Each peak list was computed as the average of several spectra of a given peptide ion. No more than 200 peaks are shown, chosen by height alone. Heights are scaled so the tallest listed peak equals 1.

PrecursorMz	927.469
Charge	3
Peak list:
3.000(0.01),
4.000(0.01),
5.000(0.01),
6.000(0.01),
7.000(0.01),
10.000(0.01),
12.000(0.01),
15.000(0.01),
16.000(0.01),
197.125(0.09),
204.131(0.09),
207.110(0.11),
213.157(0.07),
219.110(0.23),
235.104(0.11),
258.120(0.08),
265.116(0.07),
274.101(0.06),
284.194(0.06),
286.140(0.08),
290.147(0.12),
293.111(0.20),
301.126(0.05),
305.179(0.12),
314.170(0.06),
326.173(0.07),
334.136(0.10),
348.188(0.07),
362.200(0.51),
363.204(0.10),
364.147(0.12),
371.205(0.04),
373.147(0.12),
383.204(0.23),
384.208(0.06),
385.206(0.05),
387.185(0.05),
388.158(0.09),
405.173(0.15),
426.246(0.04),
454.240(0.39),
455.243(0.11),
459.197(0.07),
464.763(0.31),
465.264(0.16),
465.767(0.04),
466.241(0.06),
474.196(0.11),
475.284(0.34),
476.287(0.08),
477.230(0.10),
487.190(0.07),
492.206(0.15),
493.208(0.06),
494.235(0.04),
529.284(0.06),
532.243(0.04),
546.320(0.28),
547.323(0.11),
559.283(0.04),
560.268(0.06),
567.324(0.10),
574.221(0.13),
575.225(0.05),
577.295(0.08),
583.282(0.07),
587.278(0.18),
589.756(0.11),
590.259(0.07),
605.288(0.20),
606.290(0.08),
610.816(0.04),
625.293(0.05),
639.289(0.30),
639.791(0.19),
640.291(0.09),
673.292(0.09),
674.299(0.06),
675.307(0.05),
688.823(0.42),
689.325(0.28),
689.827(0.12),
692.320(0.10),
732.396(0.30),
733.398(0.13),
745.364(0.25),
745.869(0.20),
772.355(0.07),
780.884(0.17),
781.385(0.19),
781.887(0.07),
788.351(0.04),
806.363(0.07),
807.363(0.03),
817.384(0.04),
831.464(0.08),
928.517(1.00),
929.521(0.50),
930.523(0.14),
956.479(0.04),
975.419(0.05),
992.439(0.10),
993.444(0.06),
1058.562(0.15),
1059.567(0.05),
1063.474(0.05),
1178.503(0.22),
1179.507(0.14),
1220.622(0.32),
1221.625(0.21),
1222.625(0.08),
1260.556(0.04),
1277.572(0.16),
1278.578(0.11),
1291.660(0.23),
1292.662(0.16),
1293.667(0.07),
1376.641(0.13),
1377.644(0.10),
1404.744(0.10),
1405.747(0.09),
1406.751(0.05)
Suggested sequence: AFADSISNWADVVIAYEPVWAIGTGK, 99%
Chemical formula: C130H190N30O38
Theoretical neutral mass: 2779.3857 Da
Intensity explained: 65%
Order taken from the database: A1-F2, G25-K26
Peaks accounted for:
197.125,int(PV)
204.131,y2
207.110,int(AY-CO)
213.157,int(VI)
219.110,b2
235.104,int(AY)
258.120,int(WA)
265.116,int(YE-CO)
274.101,int(ADS)
284.194,int(VIA)
286.140,int(ADV)
290.147,b3
293.111,int(YE)
301.126,int(NW)
305.179,y3
314.170,int(DVV)
326.173,int(EPV)
334.136,int(FAD)
348.188,int(IAY)
362.200,y4
363.204,y4 M+1
364.147,int(AYE)
371.205,int(WAI)
373.147,int(WAD)
383.204,int(PVW)
384.208,int(PVW) M+1
385.206,int(ADVV)
387.185,int(ADSI)
388.158,int(SNW)
405.173,b4
454.240,int(PVWA)
455.243,int(PVWA) M+1
459.197,int(SNWA)
464.763,y9++
465.264,y9++ M+1
465.767,y9++ M+2
474.196,b5-H2O
475.284,y5
476.287,y5 M+1
477.230,int(IAYE)
487.190,int(NWAD)
492.206,b5
493.208,b5 M+1
529.284,y10++
546.320,y6
547.323,y6 M+1
567.324,int(PVWAI)
577.295,a6
587.278,b6-H2O
605.288,b6
606.290,b6 M+1
610.816,y11++
692.320,b7
732.396,y7
733.398,y7 M+1
788.351,b8-H2O
806.363,b8
807.363,b8 M+1
831.464,y8
975.419,b9-NH3
992.439,b9
993.444,b9 M+1
1063.474,b10
1178.503,b11
1179.507,b11 M+1
1220.622,y11
1221.625,y11 M+1
1222.625,y11 M+2
1277.572,b12
1278.578,b12 M+1
1291.660,y12
1292.662,y12 M+1
1293.667,y12 M+2
1376.641,b13
1377.644,b13 M+1
1404.744,y13
1405.747,y13 M+1
1406.751,y13 M+2

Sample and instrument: The sample was obtained from Zea mays. Spectra were acquired by CID fragmentation.